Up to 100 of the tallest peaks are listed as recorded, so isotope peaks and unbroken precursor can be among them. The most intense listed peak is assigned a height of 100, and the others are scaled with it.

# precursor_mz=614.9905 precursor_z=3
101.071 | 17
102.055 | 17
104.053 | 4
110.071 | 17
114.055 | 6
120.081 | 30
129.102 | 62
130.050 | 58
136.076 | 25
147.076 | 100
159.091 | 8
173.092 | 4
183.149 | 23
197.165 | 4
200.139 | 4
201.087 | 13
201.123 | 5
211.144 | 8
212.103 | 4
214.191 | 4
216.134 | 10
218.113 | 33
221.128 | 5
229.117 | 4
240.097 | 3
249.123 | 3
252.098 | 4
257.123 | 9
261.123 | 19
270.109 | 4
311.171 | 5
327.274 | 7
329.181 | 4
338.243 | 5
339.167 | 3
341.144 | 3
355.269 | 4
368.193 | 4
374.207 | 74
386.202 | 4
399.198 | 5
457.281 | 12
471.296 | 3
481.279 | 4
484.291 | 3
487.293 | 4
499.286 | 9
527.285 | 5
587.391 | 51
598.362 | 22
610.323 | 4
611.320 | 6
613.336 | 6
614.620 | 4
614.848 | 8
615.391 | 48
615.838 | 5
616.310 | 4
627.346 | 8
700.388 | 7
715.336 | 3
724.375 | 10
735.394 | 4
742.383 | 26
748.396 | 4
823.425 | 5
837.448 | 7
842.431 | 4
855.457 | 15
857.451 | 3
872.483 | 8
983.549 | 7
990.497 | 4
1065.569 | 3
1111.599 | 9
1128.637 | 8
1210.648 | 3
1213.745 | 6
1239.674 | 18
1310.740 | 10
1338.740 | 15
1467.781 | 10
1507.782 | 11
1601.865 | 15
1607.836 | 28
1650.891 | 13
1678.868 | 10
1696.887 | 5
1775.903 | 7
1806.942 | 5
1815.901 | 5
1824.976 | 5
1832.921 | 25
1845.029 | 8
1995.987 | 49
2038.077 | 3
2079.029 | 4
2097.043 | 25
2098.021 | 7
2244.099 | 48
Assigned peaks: imm(Q) (101.071) | imm(E) (102.055) | b(1) (114.055) | y(1)-NH3 (130.050) | y(1) (147.076) | a(2) (173.092) | b(2) (201.087) | y(2) (218.113) | b(3)-H2O (311.171) | b(3) (329.181) | b(4)-H2O (368.193) | b(4) (386.202) | a(5) (471.296) | b(5)-H2O (481.279) | internal KQQV (484.291) | b(5) (499.286) | b(6)-NH3 (610.323) | b(6) (627.346) | b(8)-H2O (837.448) | b(8) (855.457) | b(9) (983.549) | b(10) (1111.599) | b(11) (1239.674) | a(12) (1310.740) | b(12) (1338.740) | b(13) (1467.781) | b(14)-NH3 (1507.782) | b(15)-H2O (1607.836) | b(16)-H2O (1678.868) | b(16) (1696.887)
Ranking:
  [+42.0106]-ASKGLQDLKQQVEGTAQ 99%
Modifications: acetylation on the N-terminus; Theoretical neutral mass: 1841.9483 Da; Mass error: +0.7 ppm; Intensity explained: 34%; Cleavages seen: 14 of 16; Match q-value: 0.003; Source protein: Adipogenesis regulatory factor (ADIRF, Q15847); Organism: Homo sapiens; Measured neutral mass: 1841.950 Da

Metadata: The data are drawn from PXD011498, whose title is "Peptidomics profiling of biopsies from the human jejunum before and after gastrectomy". This one is from Homo sapiens. Experimental condition: material: jejunum biopsy tissue; extract: peptides, guanidine HCl homogenate, acetonitrile precipitation, HLB solid phase extraction, reduced and alkylated. Protease digestion: not performed. MS instrument: Q Exactive.